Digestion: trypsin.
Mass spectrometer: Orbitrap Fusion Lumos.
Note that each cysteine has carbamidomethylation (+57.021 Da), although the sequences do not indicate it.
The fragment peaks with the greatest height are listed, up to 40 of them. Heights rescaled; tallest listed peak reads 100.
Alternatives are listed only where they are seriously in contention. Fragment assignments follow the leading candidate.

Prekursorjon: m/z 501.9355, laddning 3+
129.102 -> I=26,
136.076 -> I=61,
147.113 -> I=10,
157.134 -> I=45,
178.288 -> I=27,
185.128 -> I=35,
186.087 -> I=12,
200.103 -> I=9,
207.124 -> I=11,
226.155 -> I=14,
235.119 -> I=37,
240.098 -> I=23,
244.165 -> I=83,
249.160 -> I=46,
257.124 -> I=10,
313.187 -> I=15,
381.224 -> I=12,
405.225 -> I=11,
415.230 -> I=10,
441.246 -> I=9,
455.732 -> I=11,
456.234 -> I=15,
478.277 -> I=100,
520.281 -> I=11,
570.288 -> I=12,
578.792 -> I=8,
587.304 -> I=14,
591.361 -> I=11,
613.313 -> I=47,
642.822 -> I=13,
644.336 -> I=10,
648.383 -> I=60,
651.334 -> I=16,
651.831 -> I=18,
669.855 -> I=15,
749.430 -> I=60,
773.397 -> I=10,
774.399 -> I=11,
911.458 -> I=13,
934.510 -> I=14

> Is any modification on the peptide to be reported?
No.

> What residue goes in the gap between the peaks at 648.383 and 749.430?
The gap comes to 101.047. The residue that fits is threonine (T), residue mass 101.048.

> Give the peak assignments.
129.102 y(1)-H2O, 147.113 y(1), 157.134 a(2), 185.128 b(2), 186.087 GQ internal, 200.103 AQ internal, 207.124 PH-CO internal, 226.155 y(2)-H2O, 235.119 PH internal, 244.165 y(2), 257.124 QQ internal, 313.187 b(3), 381.224 y(3), 405.225 GLPH internal, 441.246 b(4), 478.277 y(4), 570.288 b(5), 587.304 y(11)-H2O++, 591.361 y(5), 648.383 y(6), 651.334 y(12)-H2O++, 651.831 y(12)-NH3++, 749.430 y(7), 934.510 y(9)

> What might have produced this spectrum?
LAQQEGQTGLPHPK
Chance of being right: 0.99

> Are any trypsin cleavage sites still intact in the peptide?
No site was missed.

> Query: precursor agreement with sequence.
The m/z should be 501.9353 in theory, so the error is +0.4 ppm.

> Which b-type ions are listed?
b2, b3, b4 and b5.

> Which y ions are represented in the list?
y1, y2, y3, y4, y5, y6, y7 and y9.